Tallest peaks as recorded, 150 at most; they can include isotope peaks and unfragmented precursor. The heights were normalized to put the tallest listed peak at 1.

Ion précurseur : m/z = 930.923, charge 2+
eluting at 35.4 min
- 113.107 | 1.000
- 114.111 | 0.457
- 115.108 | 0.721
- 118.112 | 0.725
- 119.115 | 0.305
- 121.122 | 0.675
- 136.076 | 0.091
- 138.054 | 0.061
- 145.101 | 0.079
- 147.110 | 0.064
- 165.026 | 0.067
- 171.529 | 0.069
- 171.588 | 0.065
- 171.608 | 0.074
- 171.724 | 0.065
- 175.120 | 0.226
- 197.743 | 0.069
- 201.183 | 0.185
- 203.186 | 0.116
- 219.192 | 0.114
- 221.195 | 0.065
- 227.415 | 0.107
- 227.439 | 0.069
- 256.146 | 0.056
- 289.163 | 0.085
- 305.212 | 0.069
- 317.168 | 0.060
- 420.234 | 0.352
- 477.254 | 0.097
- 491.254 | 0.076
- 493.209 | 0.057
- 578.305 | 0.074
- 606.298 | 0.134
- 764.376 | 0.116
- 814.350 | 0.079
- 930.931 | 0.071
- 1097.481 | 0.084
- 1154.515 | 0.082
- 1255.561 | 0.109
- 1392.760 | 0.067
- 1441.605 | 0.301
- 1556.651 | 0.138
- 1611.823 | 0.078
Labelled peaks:
113.11  tag reporter
114.11  tag reporter
115.11  tag reporter
118.11  tag reporter
119.12  tag reporter
121.12  tag reporter
136.08  immonium Y
175.12  y1
289.16  y2
305.21  intact tag
420.23  b1
477.25  b2
491.25  y4
578.31  a3
606.30  b3
764.38  b5
814.35  y6
930.93  p++
1097.48  y8
1154.52  y9
1255.56  y10
1441.61  y12
Ranking: {"(itraq8)-DGETGPWC(cam)YTTNR": 0.99}
Modifications: an iTRAQ 8-plex tag on the N-terminus and carbamidomethylation on C8
Chemical formula: C72[13C]7H117N22[15N]O27S
Theoretical neutral mass: 1859.8415 Da
Explained intensity: 77%
Protein: Plasminogen (PLG, A0A452E7A0)
Position in protein: 335-347
Precursor neutral mass: 1859.831 Da
Peptide ends: one end was not made by the enzyme
Order not fixed by the main ion series: P6-W7, C8-Y9

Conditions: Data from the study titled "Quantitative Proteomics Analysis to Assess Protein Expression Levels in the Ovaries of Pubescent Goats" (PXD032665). The specimen is from Capra hircus. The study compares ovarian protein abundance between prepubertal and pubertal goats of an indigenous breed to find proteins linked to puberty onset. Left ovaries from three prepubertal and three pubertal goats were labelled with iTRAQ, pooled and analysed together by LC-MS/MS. Recorded for this sample: strain: Anhui white goat; material: ovary; itraq mix: prepubertal and pubertal ovaries. The proteins were cleaved with trypsin. Mass spectrometer used: Q Exactive HF.